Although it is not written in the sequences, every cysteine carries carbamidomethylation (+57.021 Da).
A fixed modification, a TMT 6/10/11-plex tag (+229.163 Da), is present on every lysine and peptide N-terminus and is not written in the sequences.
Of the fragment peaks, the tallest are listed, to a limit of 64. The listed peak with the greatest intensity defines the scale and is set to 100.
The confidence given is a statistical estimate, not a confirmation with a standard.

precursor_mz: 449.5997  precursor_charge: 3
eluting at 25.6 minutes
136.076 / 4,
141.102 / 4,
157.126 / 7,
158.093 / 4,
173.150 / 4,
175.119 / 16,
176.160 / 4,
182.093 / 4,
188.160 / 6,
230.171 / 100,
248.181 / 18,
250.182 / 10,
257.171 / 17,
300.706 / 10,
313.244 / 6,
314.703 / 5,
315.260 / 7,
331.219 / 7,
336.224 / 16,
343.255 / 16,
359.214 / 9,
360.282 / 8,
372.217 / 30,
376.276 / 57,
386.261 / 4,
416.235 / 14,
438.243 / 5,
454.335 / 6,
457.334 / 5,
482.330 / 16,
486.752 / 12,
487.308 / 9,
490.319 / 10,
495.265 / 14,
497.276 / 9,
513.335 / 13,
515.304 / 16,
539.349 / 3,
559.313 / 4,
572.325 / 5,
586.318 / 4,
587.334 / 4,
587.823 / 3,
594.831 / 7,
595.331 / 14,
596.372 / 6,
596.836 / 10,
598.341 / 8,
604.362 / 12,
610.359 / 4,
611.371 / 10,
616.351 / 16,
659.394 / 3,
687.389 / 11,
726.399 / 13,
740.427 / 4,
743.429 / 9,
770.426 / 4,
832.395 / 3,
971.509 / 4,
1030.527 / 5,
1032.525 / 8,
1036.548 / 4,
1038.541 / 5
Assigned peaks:
- 230.171: cleaved tag
- 250.182: b2^2
- 314.703: b3^2
- 315.260: a1
- 343.255: b1
- 372.217: b4^2
- 376.276: y1
- 482.330: b2-17
- 490.319: y2
- 587.334: y3-17
- 604.362: y3
- 611.371: b3-17
- 726.399: b4-17
- 743.429: b4
- 971.509: b6
Peptide: LREDNNK
Posterior probability: 99%
Elemental formula: C51[13C]8H101N15[15N]2O18
Precursor mass error: +3.9 ppm
Cleavages seen: 6 of 6
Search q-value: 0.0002
Species: Mus musculus
Measured neutral mass: 1345.777 Da
Stretches of unproven order: none

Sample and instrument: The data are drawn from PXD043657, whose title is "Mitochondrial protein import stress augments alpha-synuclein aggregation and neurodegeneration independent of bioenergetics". Species sampled: Mus musculus. Experimental condition: material: spinal cord, Triton X-100 insoluble fraction; extract: 0.5% Triton X-100 insoluble fraction. The digest was prepared with trypsin. Instrument | Orbitrap Fusion Lumos.